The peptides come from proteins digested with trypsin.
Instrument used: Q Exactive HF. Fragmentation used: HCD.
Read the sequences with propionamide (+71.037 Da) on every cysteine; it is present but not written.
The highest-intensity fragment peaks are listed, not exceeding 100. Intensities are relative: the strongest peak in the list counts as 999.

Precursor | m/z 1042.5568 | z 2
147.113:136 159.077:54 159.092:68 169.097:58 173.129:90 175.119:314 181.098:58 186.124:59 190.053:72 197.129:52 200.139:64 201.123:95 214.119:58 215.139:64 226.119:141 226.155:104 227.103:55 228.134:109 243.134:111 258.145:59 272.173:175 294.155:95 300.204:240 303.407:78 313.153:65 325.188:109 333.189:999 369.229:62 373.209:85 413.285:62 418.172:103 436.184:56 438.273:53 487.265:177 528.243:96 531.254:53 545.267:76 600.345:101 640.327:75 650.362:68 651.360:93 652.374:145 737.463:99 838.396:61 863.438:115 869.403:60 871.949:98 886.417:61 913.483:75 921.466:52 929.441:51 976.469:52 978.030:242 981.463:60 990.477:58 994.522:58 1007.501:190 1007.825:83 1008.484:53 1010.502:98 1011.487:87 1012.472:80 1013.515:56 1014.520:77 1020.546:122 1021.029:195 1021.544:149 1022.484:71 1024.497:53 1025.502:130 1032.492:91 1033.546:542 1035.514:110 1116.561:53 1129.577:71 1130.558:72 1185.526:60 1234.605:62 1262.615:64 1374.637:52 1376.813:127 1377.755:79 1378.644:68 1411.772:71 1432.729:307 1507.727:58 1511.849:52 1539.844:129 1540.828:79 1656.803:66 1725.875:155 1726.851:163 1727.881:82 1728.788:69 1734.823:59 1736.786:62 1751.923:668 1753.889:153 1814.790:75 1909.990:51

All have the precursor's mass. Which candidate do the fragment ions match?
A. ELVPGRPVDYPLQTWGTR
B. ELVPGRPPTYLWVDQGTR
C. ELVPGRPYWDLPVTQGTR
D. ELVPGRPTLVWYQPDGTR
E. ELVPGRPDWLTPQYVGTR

D, which is ELVPGRPTLVWYQPDGTR. Matched b and y ions stand at 9 for A, 9 for B, 9 for C, 14 for D and 10 for E.

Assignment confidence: 0.99
Ion assignments: 175.119 [y1], 333.189 [y3], 545.267 [y5], 1022.484 [y8], 1234.605 [y10], 1432.729 [y12], 871.949 [y15++], 978.030 [y17++], 243.134 [b2], 652.374 [b6], 1411.772 [b12], 1539.844 [b13], 1751.923 [b15], 1909.990 [b17], 528.243 [y5-NH3], 1725.875 [y15-NH3], 863.438 [y15-NH3++], 215.139 [a2], 1033.546 [p-H2O++], 159.092 [imm(W)]